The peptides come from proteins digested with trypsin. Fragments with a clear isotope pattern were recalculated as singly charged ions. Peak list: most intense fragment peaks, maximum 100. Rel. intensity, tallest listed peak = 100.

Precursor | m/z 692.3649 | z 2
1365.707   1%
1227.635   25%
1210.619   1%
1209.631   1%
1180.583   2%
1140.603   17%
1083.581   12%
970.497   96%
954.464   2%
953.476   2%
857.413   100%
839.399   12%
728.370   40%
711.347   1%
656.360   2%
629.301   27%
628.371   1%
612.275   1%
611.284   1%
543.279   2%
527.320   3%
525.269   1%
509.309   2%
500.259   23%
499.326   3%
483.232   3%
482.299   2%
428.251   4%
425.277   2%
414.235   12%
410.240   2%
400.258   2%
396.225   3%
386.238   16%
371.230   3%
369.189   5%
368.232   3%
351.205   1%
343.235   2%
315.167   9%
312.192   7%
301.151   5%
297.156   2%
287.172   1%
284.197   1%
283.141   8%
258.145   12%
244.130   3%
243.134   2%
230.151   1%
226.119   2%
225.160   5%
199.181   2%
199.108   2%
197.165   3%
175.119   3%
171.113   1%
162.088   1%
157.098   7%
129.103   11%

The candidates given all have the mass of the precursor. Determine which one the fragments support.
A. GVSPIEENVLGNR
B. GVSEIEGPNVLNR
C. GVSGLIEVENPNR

C, peptide GVSGLIEVENPNR.

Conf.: 99%
Ions assigned:
* 129.103 = a2
* 157.098 = b2
* 171.113 = internal GL
* 175.119 = y1
* 226.119 = b3-H2O
* 243.134 = internal IE
* 244.130 = b3
* 258.145 = internal SGL
* 283.141 = b4-H2O
* 284.197 = internal GLI
* 301.151 = b4
* 369.189 = y3-NH3
* 371.230 = internal SGLI
* 386.238 = a5
* 396.225 = b5-H2O
* 414.235 = b5
* 483.232 = y4-NH3
* 499.326 = a6
* 500.259 = y4
* 509.309 = b6-H2O
* 527.320 = b6
* 612.275 = y5-NH3
* 628.371 = a7
* 629.301 = y5
* 656.360 = b7
* 711.347 = y6-NH3
* 728.370 = y6
* 839.399 = y7-H2O
* 857.413 = y7
* 953.476 = y8-NH3
* 970.497 = y8
* 1083.581 = y9
* 1140.603 = y10
* 1210.619 = y11-NH3
* 1227.635 = y11